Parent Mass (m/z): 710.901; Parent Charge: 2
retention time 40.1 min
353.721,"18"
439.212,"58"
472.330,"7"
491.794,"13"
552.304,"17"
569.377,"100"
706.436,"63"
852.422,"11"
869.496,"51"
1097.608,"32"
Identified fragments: y4 472.330; y5 569.377; y6 706.436; y6²⁺ 353.721; y7 869.496; y8²⁺ 491.794; y9 1097.608; b4 439.212; b5 552.304; b7 852.422
Candidate sequences: {"(pyro)-QVIDLYHPLALR": "99%"}
Mods: cyclisation to pyroglutamate on the N-terminus; Calculated monoisotopic mass: 1419.7874 Da; Share of listed intensity explained: 100%; Backbone bonds with an ion: 6 of 11; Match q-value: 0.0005; Order not shown by the fragments: Q1-I3, L9-R12

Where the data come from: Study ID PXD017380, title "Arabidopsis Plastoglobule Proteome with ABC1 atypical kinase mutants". The sample originates from Arabidopsis thaliana. Sample details: strain: Col-0; time: 2.5 weeks growth; medium: soil, 16 hour photoperiod. Cleaved with trypsin. The mass spectrometer was Q Exactive.